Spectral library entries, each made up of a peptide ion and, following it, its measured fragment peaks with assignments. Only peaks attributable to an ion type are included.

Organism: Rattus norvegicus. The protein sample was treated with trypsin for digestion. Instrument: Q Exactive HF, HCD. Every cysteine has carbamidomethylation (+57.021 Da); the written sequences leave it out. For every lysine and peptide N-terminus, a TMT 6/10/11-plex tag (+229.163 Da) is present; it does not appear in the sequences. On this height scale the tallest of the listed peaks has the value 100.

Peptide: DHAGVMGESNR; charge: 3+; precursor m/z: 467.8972
104.053 17 imm. M
110.072 60 imm. H
112.087 13 imm. R-NH3
158.092 14 y1-NH3
175.119 100 y1
230.171 35 intact tag
241.632 40 b2 2+
277.150 28 b3 2+
305.662 76 b4 2+
345.197 13 b1
355.195 15 b5 2+
376.195 19 y3
454.264 12 a2
482.257 47 b2
562.258 78 y5
610.317 37 b4
681.393 10 a5
693.301 64 y6
709.387 11 b5
849.390 21 y8
Est. probability: 99%

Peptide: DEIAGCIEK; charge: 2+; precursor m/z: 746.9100
133.043 10 imm. C(cam)
230.171 100 intact tag
345.197 29 b1
376.276 92 y1
474.241 44 b2
505.317 18 y2
587.324 36 b3
618.402 10 y3
658.364 24 b4
737.905 16 precursor-H2O 2+
738.400 17 precursor-NH3 2+
835.457 30 y5
875.415 13 b6
906.493 39 y6
988.495 10 b7
1019.585 17 y7
1117.542 17 b8
1148.622 14 y8
Est. probability: 99%

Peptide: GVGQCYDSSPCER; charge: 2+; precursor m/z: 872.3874
175.119 46 y1
230.171 26 intact tag
258.091 8 internal PC
287.192 22 b1
358.265 19 a2
386.260 25 b2
387.135 7 internal PCE
443.281 9 b3
544.219 28 y4-NH3
561.246 18 y4
571.341 14 b4
648.280 6 y5
731.374 11 b5
735.310 100 y6
850.338 7 y7
863.379 14 precursor-H2O 2+
863.875 26 precursor-NH3 2+
894.434 7 b6
1009.464 77 b7
1013.404 6 y8
1096.497 11 b8
1155.539 6 a9
1165.522 6 b9-H2O
1166.510 5 b9-NH3
1173.428 9 y9
1183.524 26 b9
1358.515 18 y11
Est. probability: 99%